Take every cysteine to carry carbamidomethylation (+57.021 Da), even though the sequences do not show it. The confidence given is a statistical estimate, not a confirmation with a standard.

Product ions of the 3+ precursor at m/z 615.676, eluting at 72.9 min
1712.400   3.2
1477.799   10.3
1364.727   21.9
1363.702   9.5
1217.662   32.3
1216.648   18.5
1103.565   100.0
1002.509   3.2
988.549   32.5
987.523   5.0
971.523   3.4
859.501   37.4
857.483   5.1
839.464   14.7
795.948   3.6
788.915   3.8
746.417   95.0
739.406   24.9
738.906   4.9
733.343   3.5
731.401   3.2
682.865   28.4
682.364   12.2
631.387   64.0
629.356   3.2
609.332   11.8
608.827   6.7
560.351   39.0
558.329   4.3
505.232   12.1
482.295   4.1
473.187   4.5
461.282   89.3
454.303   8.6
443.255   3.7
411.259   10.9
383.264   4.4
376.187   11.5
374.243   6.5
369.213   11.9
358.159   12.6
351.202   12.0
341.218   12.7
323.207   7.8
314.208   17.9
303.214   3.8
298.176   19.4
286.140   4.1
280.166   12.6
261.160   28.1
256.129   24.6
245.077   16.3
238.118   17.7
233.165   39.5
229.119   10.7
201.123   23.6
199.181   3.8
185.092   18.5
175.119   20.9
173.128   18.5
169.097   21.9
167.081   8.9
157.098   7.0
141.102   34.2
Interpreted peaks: 175.119 = y1 +R, 303.214 = y2 +K, 461.282 = y4 +GT, 560.351 = y5 +V, 631.387 = y6 +A, 746.417 = y7 +D, 859.501 = y8 +L, 988.549 = y9 +E, 1103.565 = y10 +D, 1216.648 = y11 +I, 608.827 = y11(2+), 1363.702 = y12 +F, 682.364 = y12(2+), 738.906 = y13(2+) +I, 169.097 = b2 +AP, 256.129 = b3 +S, 369.213 = b4 +I, 482.295 = b5 +I, 629.356 = b6 +F, 857.483 = b8 +ID, 971.523 = y9-NH3, 238.118 = b3-H2O, 351.202 = b4-H2O, 839.464 = b8-H2O, 141.102 = a2, 341.218 = a4, 454.303 = a5, 157.098 = internal-VG, 167.081 = internal-PS-H2O, 173.128 = internal-SI-CO, 185.092 = internal-PS, 201.123 = internal-SI, 229.119 = internal-ID, 233.165 = internal-IF-CO, 245.077 = internal-DE, 261.160 = internal-IF, 280.166 = internal-PSI-H2O, 286.140 = internal-DAV, 298.176 = internal-PSI, 314.208 = internal-SII, 358.159 = internal-IDE, 374.243 = internal-IIF, 376.187 = internal-FID, 411.259 = internal-PSII, 473.187 = internal-DELD, 505.232 = internal-FIDE, 558.329 = internal-PSIIF
Match: APSIIFIDELDAVGTKR
Confidence: near certain, 99%
PTMs: none | Calculated mass: 1844.0044 Da | Explained intensity: 85% | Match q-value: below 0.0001 | Taxon: Sordaria macrospora | Observed mass: 1844.006 Da | Stretches of unproven order: A1-P2, G14-T15

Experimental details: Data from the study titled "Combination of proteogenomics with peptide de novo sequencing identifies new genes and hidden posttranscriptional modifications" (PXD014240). In terms of species, the sample is from Sordaria macrospora. Experimental condition: strain: R19027 (wild type); genotype: wild type; genome: PRJNA391581; material: mycelium; time: 7 days; medium: BMM liquid medium; method: trypsin digestion, pH 8. Digestion: trypsin.